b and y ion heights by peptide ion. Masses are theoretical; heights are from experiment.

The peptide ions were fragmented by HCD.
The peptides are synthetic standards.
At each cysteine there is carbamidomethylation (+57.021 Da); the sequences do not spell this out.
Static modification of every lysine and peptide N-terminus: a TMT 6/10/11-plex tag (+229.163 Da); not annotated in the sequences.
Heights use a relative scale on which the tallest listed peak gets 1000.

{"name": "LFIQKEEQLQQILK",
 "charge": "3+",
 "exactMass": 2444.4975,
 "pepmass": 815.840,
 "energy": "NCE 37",
 "peaks": {"343.254": [510, "b1+"], "376.276": [770, "y1+"], "486.326": [10, "y6++"], "489.360": [800, "y2+"], "490.323": [350, "b2+"], "544.865": [160, "b5++"], "602.444": [470, "y3+"], "603.407": [250, "b3+"], "609.387": [320, "b6++"], "673.908": [570, "b7++"], "730.502": [430, "y4+"], "731.465": [210, "b4+"], "737.937": [1000, "b8++"], "794.479": [550, "b9++"], "858.027": [200, "y10++"], "858.508": [890, "b10++"], "922.056": [220, "y11++"], "922.538": [730, "b11++"], "971.645": [230, "y6+"], "978.598": [190, "y12++"], "979.080": [400, "b12++"], "1035.622": [120, "b13++"], "1052.133": [320, "y13++"], "1088.723": [30, "b5+"], "1099.704": [130, "y7+"], "1217.766": [50, "b6+"], "1228.746": [100, "y8+"], "1346.808": [40, "b7+"], "1357.789": [70, "y9+"], "1474.867": [80, "b8+"], "1587.951": [40, "b9+"], "1715.047": [10, "y10+"], "1716.010": [30, "b10+"], "1844.068": [20, "b11+"]}}

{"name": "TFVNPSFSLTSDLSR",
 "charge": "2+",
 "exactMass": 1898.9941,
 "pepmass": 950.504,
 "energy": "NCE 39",
 "peaks": {"175.119": [420, "y1+"], "262.151": [110, "y2+"], "331.218": [840, "b1+"], "375.235": [1000, "y3+"], "478.286": [970, "b2+"], "490.262": [80, "y4+"], "577.355": [570, "b3+"], "605.309": [10, "y11++"], "678.342": [90, "y6+"], "691.398": [760, "b4+"], "788.450": [30, "b5+"], "791.426": [70, "y7+"], "875.482": [100, "b6+"], "878.458": [110, "y8+"], "1022.551": [50, "b7+"], "1025.526": [70, "y9+"], "1109.583": [60, "b8+"], "1112.558": [70, "y10+"], "1209.611": [410, "y11+"], "1222.667": [20, "b9+"], "1323.654": [210, "y12+"], "1422.722": [90, "y13+"], "1525.774": [30, "b12+"], "1569.791": [70, "y14+"]}}

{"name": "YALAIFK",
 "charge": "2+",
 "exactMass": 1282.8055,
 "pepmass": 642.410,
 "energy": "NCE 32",
 "peaks": {"376.276": [520, "y1+"], "393.234": [810, "b1+"], "464.271": [850, "b2+"], "523.344": [960, "y2+"], "577.355": [890, "b3+"], "636.428": [680, "y3+"], "648.392": [1000, "b4+"], "707.465": [960, "y4+"], "761.476": [770, "b5+"], "820.549": [590, "y5+"], "891.586": [790, "y6+"], "908.544": [260, "b6+"]}}

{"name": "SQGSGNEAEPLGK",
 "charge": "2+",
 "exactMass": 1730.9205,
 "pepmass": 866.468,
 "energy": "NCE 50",
 "peaks": {"317.202": [1000, "b1+"], "376.276": [410, "y1+"], "433.297": [680, "y2+"], "445.261": [620, "b2+"], "502.282": [430, "b3+"], "546.381": [180, "y3+"], "589.314": [330, "b4+"], "643.434": [400, "y4+"], "646.336": [290, "b5+"], "760.379": [700, "b6+"], "889.421": [410, "b7+"], "960.458": [90, "b8+"], "1089.501": [30, "b9+"]}}

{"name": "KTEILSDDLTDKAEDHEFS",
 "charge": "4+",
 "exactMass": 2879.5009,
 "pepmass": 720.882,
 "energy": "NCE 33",
 "peaks": {"106.050": [24, "y1+"], "253.118": [37, "y2+"], "294.218": [24, "b1++"], "409.263": [110, "b3++"], "465.805": [85, "b4++"], "519.220": [49, "y4+"], "522.347": [122, "b5++"], "565.863": [49, "b6++"], "587.428": [24, "b1+"], "596.296": [37, "y8++"], "623.376": [146, "b7++"], "680.890": [549, "b8++"], "683.068": [146, "b12+++"], "706.747": [134, "b13+++"], "737.432": [134, "b9++"], "749.761": [305, "b14+++"], "760.875": [37, "y11++"], "788.103": [1000, "b15+++"], "833.790": [110, "b16+++"], "845.469": [134, "b11++"]}}

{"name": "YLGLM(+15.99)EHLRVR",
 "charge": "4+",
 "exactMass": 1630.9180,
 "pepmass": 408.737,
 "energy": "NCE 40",
 "peaks": {"175.119": [340, "y1+"], "227.482": [10, "y5+++"], "272.190": [60, "y4++"], "274.187": [90, "y2+"], "340.719": [310, "y5++"], "393.234": [1000, "b1+"], "405.241": [150, "y6++"], "430.288": [30, "y3+"], "478.758": [50, "y7++"], "506.318": [310, "b2+"], "543.373": [50, "y4+"], "563.339": [570, "b3+"], "676.423": [50, "b4+"], "680.431": [30, "y5+"], "809.474": [10, "y6+"]}}

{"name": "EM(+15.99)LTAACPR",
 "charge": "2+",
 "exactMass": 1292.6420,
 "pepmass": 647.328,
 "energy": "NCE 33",
 "peaks": {"175.119": [322, "y1+"], "272.172": [571, "y2+"], "359.213": [1000, "b1+"], "432.202": [143, "y3+"], "503.239": [179, "y4+"], "506.248": [179, "b2+"], "574.277": [857, "y5+"], "619.332": [179, "b3+"], "675.324": [428, "y6+"], "788.408": [339, "y7+"], "791.417": [250, "b5+"], "935.444": [196, "y8+"], "1022.485": [339, "b7+"]}}

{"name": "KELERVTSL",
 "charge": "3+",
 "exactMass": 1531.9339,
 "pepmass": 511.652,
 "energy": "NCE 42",
 "peaks": {"132.102": [480, "y1+"], "219.134": [580, "y2+"], "294.218": [240, "b1++"], "320.182": [60, "y3+"], "358.739": [800, "b2++"], "415.281": [700, "b3++"], "479.802": [1000, "b4++"], "557.853": [100, "b5++"], "575.351": [200, "y5+"], "587.428": [20, "b1+"], "657.911": [40, "b7++"], "704.394": [180, "y6+"], "716.471": [20, "b2+"], "817.478": [160, "y7+"], "946.520": [140, "y8+"], "958.597": [40, "b4+"]}}

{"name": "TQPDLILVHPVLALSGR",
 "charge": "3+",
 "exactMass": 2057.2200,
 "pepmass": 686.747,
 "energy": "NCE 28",
 "peaks": {"175.119": [10, "y1+"], "232.140": [10, "y2+"], "319.172": [10, "y3+"], "406.753": [70, "y8++"], "432.257": [10, "y4+"], "459.276": [30, "b2+"], "475.283": [220, "y9++"], "503.294": [30, "y5+"], "524.817": [20, "y10++"], "581.359": [40, "y11++"], "616.378": [40, "y6+"], "623.871": [420, "b9++"], "671.356": [100, "b4+"], "694.443": [40, "y13++"], "715.446": [30, "y7+"], "721.932": [30, "b11++"], "778.474": [20, "b12++"], "784.440": [160, "b5+"], "800.483": [70, "y15++"], "812.499": [1000, "y8+"], "813.993": [20, "b13++"], "870.535": [20, "b14++"], "897.524": [200, "b6+"], "949.558": [220, "y9+"], "1010.608": [150, "b7+"], "1048.626": [50, "y10+"], "1109.677": [340, "b8+"], "1161.710": [30, "y11+"], "1246.736": [20, "b9+"]}}

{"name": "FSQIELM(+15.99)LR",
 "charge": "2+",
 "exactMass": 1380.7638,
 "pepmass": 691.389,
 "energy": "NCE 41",
 "peaks": {"175.119": [750, "y1+"], "288.203": [250, "y2+"], "377.239": [350, "b1+"], "464.271": [250, "b2+"], "503.273": [20, "y8++"], "548.323": [30, "y4+"], "592.329": [950, "b3+"], "705.413": [540, "b4+"], "790.449": [40, "y6+"], "834.456": [1000, "b5+"], "947.540": [260, "b6+"], "1005.540": [20, "y8+"], "1094.575": [40, "b7+"]}}

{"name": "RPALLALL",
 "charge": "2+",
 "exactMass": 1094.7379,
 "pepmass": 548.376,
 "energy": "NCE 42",
 "peaks": {"132.102": [300, "y1+"], "245.186": [320, "y2+"], "334.226": [470, "b4++"], "386.271": [400, "b1+"], "390.768": [1000, "b5++"], "426.287": [770, "b6++"], "482.829": [60, "b7++"], "483.324": [380, "b2+"], "554.361": [90, "b3+"], "667.445": [310, "b4+"], "780.529": [340, "b5+"], "851.566": [270, "b6+"]}}

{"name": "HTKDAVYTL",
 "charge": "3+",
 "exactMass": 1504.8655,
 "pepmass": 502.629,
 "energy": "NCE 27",
 "peaks": {"132.102": [180, "y1+"], "233.150": [280, "y2+"], "396.213": [30, "y3+"], "413.271": [20, "b3++"], "470.784": [110, "b4++"], "506.303": [260, "b5++"], "555.837": [1000, "b6++"], "637.369": [800, "b7++"], "687.893": [250, "b8++"]}}

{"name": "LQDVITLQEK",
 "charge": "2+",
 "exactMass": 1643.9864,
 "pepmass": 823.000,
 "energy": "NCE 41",
 "peaks": {"343.254": [250, "b1+"], "376.276": [370, "y1+"], "471.313": [150, "b2+"], "505.318": [130, "y2+"], "586.340": [1000, "b3+"], "633.377": [120, "y3+"], "685.408": [350, "b4+"], "746.461": [90, "y4+"], "798.492": [180, "b5+"], "847.509": [120, "y5+"], "899.540": [100, "b6+"], "960.593": [50, "y6+"], "1012.624": [30, "b7+"], "1059.661": [30, "y7+"], "1140.683": [20, "b8+"], "1174.688": [20, "y8+"], "1269.725": [10, "b9+"], "1302.747": [10, "y9+"]}}